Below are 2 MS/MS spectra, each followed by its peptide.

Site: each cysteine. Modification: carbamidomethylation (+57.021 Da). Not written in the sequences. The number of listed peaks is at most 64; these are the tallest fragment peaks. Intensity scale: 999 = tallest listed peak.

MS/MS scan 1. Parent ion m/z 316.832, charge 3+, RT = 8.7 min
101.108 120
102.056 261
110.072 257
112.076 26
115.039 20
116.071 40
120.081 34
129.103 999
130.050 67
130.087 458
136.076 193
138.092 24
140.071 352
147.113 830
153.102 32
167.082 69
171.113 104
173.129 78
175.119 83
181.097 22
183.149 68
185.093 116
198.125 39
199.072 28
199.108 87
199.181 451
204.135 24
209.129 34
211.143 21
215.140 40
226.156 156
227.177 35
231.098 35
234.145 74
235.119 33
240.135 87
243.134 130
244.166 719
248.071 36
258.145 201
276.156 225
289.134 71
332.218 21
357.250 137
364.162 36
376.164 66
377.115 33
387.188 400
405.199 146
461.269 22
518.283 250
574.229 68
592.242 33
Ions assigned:
m/z 101.11: a1
m/z 102.06: imm. E
m/z 129.10: y1-18
m/z 130.09: y1-17
m/z 147.11: y1
m/z 226.16: y2-18
m/z 244.17: y2
m/z 289.13: b2
m/z 357.25: y3
m/z 376.16: b3
m/z 377.12: internal CSE
m/z 574.23: b5-18
m/z 592.24: b5
Interpretation: KCSESIPK
Confidence: 0.98
Alternatives: -
Elemental formula: C39H69N11O14S
Calculated mass: 947.4746 Da
Share of listed intensity explained: 49%
Backbone bonds with an ion: 5 of 7

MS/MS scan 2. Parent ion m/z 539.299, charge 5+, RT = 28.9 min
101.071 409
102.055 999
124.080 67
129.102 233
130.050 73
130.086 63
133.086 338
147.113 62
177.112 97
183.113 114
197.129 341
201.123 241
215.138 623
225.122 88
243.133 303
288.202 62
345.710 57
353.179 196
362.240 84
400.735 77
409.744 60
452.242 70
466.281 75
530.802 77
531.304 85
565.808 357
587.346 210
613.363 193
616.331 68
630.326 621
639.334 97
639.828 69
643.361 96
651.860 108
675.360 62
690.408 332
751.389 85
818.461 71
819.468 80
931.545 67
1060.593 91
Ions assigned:
m/z 101.07: imm. Q
m/z 102.06: a1
m/z 129.10: y1-18
m/z 130.09: y1-17
m/z 147.11: y1
m/z 201.12: a2
m/z 215.14: internal EL-28
m/z 225.12: internal EL-18
m/z 243.13: internal EL
m/z 345.71: y6^2
m/z 362.24: y3
m/z 400.74: y7-18^2
m/z 409.74: y7^2
m/z 452.24: b8-18^2
m/z 466.28: y8^2
m/z 530.80: y9^2
m/z 531.30: y9^2+i
m/z 565.81: b10-18^2
m/z 587.35: y10^2
m/z 630.33: b11-18^2
m/z 639.33: b11^2
m/z 643.36: y11-17^2
m/z 651.86: y11^2
m/z 690.41: y6
m/z 751.39: b13-18^2
m/z 818.46: y7
m/z 931.55: y8
m/z 1060.59: y9
Interpretation: EVTQLRHGVQELEIELQSQLSKK
Confidence: 0.90
Alternatives: -
Elemental formula: C116H198N34O39
Calculated mass: 2691.4555 Da
Share of listed intensity explained: 77%
Backbone bonds with an ion: 9 of 22

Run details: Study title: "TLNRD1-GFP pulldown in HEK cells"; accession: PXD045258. The biological source of the sample is Homo sapiens. Experimental condition: strain: HEK293T; material: cell lysate; genotype: transient expression of GFP-TLNRD1; treatment: GFP-TLNRD1 bait; medium: DMEM with 10% fetal bovine serum; extract: GFP-Trap pulldown. Proteins were proteolysed with trypsin. MS2 spectra: HCD, acquired on Orbitrap Fusion Lumos.